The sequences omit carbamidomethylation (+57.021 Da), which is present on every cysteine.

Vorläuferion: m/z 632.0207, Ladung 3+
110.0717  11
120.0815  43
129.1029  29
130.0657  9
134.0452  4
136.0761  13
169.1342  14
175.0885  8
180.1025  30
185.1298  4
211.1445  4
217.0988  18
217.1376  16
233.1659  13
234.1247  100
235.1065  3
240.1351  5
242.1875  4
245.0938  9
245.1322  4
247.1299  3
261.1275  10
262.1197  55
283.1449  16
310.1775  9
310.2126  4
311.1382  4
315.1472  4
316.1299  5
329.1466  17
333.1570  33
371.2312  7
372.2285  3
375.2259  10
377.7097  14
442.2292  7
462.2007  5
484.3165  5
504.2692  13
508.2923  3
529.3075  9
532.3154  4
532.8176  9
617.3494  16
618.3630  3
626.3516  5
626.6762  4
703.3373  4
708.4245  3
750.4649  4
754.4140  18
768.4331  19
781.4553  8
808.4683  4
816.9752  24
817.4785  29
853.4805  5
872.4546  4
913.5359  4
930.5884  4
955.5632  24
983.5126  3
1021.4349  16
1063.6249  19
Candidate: NFAEQLKPLVHLEKID - high
Modifications: none | Mass error: +2.3 ppm | Share of listed intensity explained: 62% | Bond coverage: 12 of 15 | Protein: Mediator of RNA polymerase II transcription subunit 18 (MED18, Q9BUE0) | Residues: 188-203 | Observed mass: 1893.040 Da
Fragment matches:
* 110.0717 = imm H
* 120.0815 = imm F
* 134.0452 = y1+
* 211.1445 = int(PL)
* 234.1247 = a2+
* 242.1875 = int(LK)
* 245.0938 = b2-NH3+
* 247.1299 = y2+
* 262.1197 = b2+
* 310.2126 = int(PLV)
* 311.1382 = int(AEQ-H2O)
* 315.1472 = b3-H2O+
* 316.1299 = b3-NH3+
* 329.1466 = int(AEQ)
* 333.1570 = b3+
* 371.2312 = int(LEK)
* 375.2259 = y3+
* 377.7097 = y6++
* 442.2292 = int(AEQL)
* 462.2007 = b4+
* 484.3165 = int(LEKI)
* 504.2692 = y4+
* 508.2923 = int(HLEK)
* 532.3154 = y9++
* 617.3494 = y5+
* 626.3516 = parent-NH3+++
* 703.3373 = b6+
* 708.4245 = y12-NH3++
* 754.4140 = y6+
* 781.4553 = y13++
* 816.9752 = y14++
* 817.4785 = y14++ 13C
* 853.4805 = y7+
* 1063.6249 = y9+

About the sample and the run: Species of origin: Homo sapiens. The data were collected using HCD fragmentation.